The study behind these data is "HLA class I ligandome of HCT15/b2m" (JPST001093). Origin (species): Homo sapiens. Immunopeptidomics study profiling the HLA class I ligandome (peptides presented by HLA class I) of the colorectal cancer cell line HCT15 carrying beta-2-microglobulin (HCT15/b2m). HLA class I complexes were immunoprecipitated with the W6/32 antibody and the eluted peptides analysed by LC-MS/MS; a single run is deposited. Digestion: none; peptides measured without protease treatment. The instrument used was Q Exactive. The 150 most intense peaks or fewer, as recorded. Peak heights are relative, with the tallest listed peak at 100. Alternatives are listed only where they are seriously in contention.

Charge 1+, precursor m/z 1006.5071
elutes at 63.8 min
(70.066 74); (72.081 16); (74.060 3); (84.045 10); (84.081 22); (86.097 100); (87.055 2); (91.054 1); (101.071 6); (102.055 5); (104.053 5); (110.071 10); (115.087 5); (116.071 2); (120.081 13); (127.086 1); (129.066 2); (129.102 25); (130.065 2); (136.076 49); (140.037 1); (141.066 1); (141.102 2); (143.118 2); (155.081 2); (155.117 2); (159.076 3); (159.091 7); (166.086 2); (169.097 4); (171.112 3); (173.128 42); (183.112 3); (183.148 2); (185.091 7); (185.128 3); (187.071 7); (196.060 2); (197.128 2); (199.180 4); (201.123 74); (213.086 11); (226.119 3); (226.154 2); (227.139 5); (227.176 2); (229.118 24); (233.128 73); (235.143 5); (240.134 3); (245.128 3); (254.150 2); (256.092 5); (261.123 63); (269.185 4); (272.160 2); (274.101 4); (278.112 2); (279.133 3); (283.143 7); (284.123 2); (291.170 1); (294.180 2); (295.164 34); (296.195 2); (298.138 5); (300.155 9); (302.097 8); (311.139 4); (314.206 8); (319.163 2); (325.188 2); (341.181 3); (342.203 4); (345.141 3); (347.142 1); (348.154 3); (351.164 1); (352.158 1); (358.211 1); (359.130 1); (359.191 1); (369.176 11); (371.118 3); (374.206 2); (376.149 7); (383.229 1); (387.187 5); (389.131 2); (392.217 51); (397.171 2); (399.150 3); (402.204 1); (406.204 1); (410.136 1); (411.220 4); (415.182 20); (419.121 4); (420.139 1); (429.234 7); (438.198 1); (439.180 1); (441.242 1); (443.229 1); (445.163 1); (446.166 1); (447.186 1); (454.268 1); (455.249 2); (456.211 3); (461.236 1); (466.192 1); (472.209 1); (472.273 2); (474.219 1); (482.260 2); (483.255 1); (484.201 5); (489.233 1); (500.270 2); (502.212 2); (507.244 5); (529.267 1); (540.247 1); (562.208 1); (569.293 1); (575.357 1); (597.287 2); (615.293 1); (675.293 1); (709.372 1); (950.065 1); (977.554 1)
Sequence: SLIDADPYL, probability 99%
Monoisotopic mass: 1005.5019 Da; Share of listed intensity explained: 70%; Bonds covered: 6 of 8; Species: Homo sapiens; Residues whose order the peaks leave open: S1-L2, Y8-L9
Ion assignments: 70.066: P immonium, 86.097: L/I immonium, 136.076: Y immonium, 159.076: internal-DA-28, 173.128: a2, 185.091: internal-DP-28, 187.071: internal-DA, 199.180: internal-LI-28, 201.123: b2, 213.086: internal-DP, 227.176: internal-LI, 229.118: internal-ID, 233.128: internal-PY-28, 261.123: internal-PY, 284.123: internal-ADP, 295.164: y2, 300.155: internal-IDA, 302.097: internal-DAD, 314.206: b3, 342.203: internal-LID, 374.206: y3-18, 376.149: internal-DPY, 392.217: y3, 399.150: internal-DADP, 411.220: b4-18, 415.182: internal-IDAD, 429.234: b4, 447.186: internal-ADPY, 472.273: a5, 482.260: b5-18, 489.233: y4-18, 500.270: b5, 507.244: y4, 597.287: b6-18, 615.293: b6, 675.293: y6-18